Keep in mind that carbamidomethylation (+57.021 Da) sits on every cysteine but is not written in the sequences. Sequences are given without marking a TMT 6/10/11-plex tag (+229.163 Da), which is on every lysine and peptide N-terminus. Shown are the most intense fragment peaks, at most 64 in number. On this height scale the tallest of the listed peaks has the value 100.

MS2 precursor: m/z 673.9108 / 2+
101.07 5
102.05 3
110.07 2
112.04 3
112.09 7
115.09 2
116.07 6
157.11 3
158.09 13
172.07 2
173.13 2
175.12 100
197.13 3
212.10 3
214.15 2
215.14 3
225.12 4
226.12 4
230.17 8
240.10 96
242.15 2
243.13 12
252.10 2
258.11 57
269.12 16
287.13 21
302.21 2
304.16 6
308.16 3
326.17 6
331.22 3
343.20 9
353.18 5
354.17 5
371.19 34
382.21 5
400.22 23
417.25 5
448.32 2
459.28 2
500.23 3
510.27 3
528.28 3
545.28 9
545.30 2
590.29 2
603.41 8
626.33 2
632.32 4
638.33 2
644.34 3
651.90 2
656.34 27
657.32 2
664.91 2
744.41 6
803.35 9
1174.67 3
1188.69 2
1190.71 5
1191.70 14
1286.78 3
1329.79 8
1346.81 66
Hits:
1. TQVADAKR - 0.90
Formula: C52[13C]8H105N15[15N]2O17
Monoisotopic mass: 1345.8083 Da
Precursor mass error: -1.0 ppm
Intensity explained: 33%
Bond coverage: 4 of 7
Protein match: Inter-alpha-trypsin inhibitor heavy chain H2 (ITIH2, P19823)
Observed mass: 1345.807 Da
Order not fixed by the main ion series: V3-D5, A6-K7
Annotation: y1 at 175.12; precursor at 1346.81; y1-NH3 at 158.09; intact tag at 230.17; y3 at 603.41; immonium R-NH3 at 112.09; b5 at 744.41; immonium Q at 101.07; y1-H2O at 157.11; b1 at 331.22; b2 at 459.28; precursor-H2O²⁺ at 664.91

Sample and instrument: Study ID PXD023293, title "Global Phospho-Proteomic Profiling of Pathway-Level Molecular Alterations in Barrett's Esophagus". Organism: Homo sapiens. Sample conditions: material: esophageal biopsy; multiplexed: Barrett's esophagus, paired adjacent normal and non-Barrett's control biopsies. Proteins were proteolysed with trypsin. The spectra were recorded on Q Exactive HF-X. The peak lists were processed by MaxQuant, which moves fragments of known charge to their 1+ m/z.